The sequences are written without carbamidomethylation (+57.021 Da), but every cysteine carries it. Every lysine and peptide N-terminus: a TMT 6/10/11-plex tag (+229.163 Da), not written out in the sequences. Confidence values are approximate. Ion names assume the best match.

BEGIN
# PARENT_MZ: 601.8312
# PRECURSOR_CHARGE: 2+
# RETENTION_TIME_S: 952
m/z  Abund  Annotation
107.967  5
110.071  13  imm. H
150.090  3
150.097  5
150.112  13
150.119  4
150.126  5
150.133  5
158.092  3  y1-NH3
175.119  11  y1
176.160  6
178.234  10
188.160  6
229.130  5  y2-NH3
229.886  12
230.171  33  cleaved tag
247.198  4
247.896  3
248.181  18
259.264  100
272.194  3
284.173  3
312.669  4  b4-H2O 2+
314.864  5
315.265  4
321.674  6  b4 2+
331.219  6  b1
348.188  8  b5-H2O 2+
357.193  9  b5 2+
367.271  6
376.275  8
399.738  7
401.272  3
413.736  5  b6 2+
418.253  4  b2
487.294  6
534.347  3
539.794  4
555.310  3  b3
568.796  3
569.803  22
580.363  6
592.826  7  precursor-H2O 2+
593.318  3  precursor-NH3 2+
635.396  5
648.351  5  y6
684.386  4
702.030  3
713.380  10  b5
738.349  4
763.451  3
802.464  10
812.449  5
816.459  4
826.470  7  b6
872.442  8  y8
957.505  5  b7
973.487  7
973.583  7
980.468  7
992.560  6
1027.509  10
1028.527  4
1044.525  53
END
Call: TSHSAIMAR [near certain, 99%]
Elemental formula: C47[13C]4H88N15[15N]O15S | Calculated monoisotopic mass: 1201.6440 Da | Intensity explained: 27% | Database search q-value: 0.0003 | Protein match: Phosphoenolpyruvate-protein phosphotransferase (ptsI, P08838) | Measured neutral mass: 1201.648 Da

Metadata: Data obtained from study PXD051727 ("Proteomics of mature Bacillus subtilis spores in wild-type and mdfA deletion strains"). The sample originates from Bacillus subtilis PY79. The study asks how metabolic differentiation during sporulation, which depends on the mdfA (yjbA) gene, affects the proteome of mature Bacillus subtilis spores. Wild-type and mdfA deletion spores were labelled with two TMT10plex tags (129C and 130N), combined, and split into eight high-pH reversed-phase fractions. The sample: strain: PY79; material: mature spores; extract: high pH reversed-phase peptide fraction; fraction: 4. The digest was prepared with trypsin. The experiment used Orbitrap Fusion as its mass spectrometer.